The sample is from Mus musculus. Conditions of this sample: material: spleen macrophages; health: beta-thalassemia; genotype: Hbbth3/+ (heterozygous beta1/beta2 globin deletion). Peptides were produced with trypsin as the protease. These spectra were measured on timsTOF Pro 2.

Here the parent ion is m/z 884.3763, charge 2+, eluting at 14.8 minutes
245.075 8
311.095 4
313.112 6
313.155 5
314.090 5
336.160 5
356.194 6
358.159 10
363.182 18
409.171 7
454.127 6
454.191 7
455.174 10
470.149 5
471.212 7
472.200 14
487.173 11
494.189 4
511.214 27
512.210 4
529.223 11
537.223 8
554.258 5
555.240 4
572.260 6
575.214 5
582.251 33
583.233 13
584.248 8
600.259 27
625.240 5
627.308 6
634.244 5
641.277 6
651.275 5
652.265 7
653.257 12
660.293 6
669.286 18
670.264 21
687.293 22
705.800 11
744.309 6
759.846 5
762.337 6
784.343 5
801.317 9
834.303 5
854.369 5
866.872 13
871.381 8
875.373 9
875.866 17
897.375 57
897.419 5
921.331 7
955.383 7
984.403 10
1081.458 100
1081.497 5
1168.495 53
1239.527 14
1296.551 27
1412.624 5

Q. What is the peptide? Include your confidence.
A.
1) EDLNGASPSPGGC[+57.0215]YDTK - almost certain, 99%

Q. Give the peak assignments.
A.
m/z 245.075: b2
m/z 356.194: internal LNGA
m/z 358.159: b3
m/z 363.182: y3
m/z 454.191: b4-18
m/z 455.174: b4-17
m/z 472.200: b4
m/z 511.214: b5-18
m/z 529.223: b5
m/z 582.251: b6-18
m/z 583.233: b6-17
m/z 600.259: b6
m/z 669.286: b7-18
m/z 670.264: b7-17
m/z 687.293: b7
m/z 705.800: y14^2
m/z 762.337: y15^2
m/z 784.343: b8
m/z 871.381: b9
m/z 875.373: prec-18^2
m/z 875.866: prec-17^2
m/z 897.375: y8
m/z 984.403: y9
m/z 1081.458: y10
m/z 1168.495: y11
m/z 1239.527: y12
m/z 1296.551: y13